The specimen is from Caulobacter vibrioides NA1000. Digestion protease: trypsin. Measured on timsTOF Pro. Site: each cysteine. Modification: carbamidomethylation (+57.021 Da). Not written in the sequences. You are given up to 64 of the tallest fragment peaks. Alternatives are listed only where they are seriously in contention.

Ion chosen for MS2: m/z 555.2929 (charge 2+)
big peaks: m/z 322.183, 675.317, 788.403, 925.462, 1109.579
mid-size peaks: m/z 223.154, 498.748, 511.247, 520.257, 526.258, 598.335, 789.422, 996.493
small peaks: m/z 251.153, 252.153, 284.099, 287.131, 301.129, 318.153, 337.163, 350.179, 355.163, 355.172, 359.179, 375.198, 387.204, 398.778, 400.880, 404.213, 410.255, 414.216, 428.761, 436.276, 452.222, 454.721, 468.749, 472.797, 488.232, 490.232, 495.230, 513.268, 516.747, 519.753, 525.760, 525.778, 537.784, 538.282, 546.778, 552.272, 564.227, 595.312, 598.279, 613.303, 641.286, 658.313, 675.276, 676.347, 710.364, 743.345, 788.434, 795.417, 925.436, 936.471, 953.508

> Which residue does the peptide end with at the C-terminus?
Arginine, symbol R.

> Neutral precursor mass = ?
The neutral mass is 1108.571 Da, from (m/z − 1.00728) × 2.

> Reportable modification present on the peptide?
No modifications to list.

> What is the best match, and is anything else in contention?
LAHIYHAER
Certainty: 99%
Other candidates: nothing close

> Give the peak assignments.
287.131 -> y2-NH3+; 301.129 -> int. YH; 322.183 -> b3+; 375.198 -> y3+; 454.721 -> y7-NH3++; 490.232 -> y8-NH3++; 495.230 -> y4-NH3+; 498.748 -> y8++; 546.778 -> precursor-NH3++; 598.335 -> b5+; 675.317 -> y5+; 788.403 -> y6+; 788.434 -> b7-H2O+; 925.462 -> y7+; 996.493 -> y8+; 1109.579 -> precursor+

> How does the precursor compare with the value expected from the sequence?
The m/z should be 555.2962 in theory, so the error is -5.9 ppm.

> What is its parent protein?
Guanylate kinase (gmk, Q9A7N9), residues 184 to 192.

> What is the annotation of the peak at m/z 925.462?
The ion at m/z 925.462 is y7+, corresponding to the last 7 residues (HIYHAER), charge 1+.